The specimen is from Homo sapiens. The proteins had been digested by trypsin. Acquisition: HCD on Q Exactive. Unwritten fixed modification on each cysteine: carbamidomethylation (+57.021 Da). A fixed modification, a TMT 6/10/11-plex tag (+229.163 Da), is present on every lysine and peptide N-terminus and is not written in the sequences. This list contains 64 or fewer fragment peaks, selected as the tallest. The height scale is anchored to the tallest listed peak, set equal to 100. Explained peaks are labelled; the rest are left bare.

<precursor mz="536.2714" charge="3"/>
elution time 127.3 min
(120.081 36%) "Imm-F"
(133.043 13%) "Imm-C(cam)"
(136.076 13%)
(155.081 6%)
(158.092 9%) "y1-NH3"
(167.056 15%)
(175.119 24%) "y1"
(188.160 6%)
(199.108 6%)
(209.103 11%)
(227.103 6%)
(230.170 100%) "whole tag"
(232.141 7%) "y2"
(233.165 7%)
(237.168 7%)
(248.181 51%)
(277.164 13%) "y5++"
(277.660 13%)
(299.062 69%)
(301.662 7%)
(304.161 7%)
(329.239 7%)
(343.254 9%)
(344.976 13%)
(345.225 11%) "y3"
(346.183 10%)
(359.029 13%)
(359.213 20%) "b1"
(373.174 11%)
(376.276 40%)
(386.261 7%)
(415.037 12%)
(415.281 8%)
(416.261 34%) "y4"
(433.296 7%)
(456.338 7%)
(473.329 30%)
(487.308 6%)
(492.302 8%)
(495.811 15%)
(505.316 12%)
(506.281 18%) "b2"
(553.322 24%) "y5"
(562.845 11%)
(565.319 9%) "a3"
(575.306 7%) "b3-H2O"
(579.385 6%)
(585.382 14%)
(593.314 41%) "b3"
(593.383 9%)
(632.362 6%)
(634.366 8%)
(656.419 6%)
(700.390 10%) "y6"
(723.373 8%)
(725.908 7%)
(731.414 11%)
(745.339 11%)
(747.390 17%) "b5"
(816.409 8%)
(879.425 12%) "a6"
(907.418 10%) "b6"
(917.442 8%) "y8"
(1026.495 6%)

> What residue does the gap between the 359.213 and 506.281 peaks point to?
Subtraction gives 147.068, which matches the residue mass of phenylalanine (F) (147.068).

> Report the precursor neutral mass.
1605.792 Da, found by subtracting 1.00728 from the m/z and multiplying the difference by 3.

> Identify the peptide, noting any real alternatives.
EFSPGCFHAIGR (secure)

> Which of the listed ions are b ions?
b1, b2, b3, b5 and b6.

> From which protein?
Toll-like receptor 3 (TLR3, O15455), residues 211 to 222.